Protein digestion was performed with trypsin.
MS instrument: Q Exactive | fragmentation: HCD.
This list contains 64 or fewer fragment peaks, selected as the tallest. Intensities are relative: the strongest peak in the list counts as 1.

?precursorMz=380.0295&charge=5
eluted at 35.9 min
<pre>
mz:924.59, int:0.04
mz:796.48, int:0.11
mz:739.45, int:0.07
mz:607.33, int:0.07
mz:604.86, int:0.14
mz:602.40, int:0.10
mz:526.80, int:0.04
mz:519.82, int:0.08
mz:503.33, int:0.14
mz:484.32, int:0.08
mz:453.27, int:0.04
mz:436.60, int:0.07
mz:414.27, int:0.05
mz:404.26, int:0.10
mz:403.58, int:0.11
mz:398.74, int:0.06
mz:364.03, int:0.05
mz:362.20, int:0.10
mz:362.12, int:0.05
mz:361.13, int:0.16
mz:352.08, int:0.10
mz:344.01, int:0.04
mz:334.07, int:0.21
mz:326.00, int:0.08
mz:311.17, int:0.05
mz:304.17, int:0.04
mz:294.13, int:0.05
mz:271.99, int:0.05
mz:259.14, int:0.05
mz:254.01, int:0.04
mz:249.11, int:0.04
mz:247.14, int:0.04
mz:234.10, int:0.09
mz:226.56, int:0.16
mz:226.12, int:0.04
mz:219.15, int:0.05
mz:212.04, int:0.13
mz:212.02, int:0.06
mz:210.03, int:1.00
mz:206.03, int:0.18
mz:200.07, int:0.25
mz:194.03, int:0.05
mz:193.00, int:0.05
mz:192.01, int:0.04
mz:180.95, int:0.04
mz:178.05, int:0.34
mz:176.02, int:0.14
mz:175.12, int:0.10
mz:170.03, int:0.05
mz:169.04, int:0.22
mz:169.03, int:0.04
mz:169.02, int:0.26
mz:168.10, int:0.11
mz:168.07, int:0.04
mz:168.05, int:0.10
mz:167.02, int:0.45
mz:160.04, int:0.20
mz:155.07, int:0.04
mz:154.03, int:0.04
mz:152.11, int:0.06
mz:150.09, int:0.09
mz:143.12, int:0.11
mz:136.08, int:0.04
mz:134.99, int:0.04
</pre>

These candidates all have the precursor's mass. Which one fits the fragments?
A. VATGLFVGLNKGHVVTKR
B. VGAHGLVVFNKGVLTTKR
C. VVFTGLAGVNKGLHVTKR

A, peptide VATGLFVGLNKGHVVTKR.

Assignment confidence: confident
Assignments: 143.12 [a2+] | 175.12 [y1+] | 311.17 [b4-H2O+] | 398.74 [y7++] | 403.58 [y11+++] | 404.26 [y3+] | 436.60 [y12+++] | 503.33 [y4+] | 519.82 [y9++] | 602.40 [y5+] | 604.86 [y11++] | 739.45 [y6+] | 796.48 [y7+] | 924.59 [y8+]